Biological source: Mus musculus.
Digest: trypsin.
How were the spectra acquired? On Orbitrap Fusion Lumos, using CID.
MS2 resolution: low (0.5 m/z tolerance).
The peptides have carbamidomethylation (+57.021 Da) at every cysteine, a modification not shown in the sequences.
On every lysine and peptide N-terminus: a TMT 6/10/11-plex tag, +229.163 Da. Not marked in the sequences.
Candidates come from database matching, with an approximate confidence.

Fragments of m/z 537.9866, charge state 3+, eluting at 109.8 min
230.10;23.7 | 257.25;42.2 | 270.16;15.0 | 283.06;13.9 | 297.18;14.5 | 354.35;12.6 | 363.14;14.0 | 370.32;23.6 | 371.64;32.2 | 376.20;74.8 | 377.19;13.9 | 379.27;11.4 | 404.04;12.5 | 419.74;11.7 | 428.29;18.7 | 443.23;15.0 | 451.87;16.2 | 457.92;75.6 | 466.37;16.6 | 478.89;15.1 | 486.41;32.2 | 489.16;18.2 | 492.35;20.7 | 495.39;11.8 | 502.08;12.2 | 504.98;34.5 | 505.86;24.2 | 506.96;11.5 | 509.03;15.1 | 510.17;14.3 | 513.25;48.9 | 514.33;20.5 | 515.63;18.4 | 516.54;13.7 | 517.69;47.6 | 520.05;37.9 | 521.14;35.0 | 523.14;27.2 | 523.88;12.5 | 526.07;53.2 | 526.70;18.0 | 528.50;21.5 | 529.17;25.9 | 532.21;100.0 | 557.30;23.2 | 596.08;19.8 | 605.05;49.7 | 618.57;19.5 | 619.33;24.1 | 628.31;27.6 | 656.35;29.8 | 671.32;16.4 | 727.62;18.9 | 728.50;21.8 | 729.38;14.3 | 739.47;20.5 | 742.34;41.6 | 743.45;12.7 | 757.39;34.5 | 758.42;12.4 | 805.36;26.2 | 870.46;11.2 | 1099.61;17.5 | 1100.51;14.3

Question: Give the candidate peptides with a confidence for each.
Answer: DIVVTINDHK
Posterior probability: 99%

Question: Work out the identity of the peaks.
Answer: 376.20: y1, 513.25: y2, 257.25: y2++, 628.31: y3, 742.34: y4, 371.64: y4++, 428.29: y5++, 478.89: y6++, 528.50: y7++, 557.30: b3, 656.35: b4, 757.39: b5, 379.27: b5++, 870.46: b6, 1099.61: b8, 619.33: b9++, 370.32: b5-H2O++, 532.21: parent-H2O+++, 377.19: y1 M+1, 514.33: y2 M+1, 743.45: y4 M+1, 758.42: b5 M+1, 1100.51: b8 M+1

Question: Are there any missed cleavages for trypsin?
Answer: No, none.